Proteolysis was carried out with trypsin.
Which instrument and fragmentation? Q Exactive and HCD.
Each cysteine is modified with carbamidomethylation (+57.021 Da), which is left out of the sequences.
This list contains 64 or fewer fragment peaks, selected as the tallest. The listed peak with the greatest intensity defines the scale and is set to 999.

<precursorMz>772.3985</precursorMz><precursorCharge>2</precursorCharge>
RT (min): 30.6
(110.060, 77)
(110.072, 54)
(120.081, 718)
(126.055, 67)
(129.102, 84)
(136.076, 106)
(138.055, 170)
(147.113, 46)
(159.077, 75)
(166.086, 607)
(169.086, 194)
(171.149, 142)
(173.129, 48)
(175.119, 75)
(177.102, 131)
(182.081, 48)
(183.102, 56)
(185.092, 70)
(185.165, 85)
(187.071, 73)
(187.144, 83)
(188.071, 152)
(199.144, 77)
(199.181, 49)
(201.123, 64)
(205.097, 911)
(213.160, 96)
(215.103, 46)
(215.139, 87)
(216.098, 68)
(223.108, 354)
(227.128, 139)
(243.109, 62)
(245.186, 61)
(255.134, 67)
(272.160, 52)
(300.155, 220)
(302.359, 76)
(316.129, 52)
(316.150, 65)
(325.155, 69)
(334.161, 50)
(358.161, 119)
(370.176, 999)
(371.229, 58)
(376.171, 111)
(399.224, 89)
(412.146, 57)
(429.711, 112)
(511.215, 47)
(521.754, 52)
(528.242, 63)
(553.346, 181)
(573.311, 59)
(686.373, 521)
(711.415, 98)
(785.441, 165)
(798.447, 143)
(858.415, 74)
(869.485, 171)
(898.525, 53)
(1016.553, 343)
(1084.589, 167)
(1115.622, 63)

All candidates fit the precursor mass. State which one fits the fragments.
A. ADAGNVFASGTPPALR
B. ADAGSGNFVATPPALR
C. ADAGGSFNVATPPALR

Answer: A
Tally of matched b and y ions: 9 for A, 3 for B and 3 for C.

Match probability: 99%
Ion assignments: imm F = 120.081 | a2 = 159.077 | y1 = 175.119 | b2 = 187.071 | internal ASG = 216.098 | internal AGN = 243.109 | b5-NH3 = 412.146 | b6-NH3 = 511.215 | b6 = 528.242 | y5 = 553.346 | y7 = 711.415 | y8 = 798.447 | y9 = 869.485 | y10 = 1016.553 | y11 = 1115.622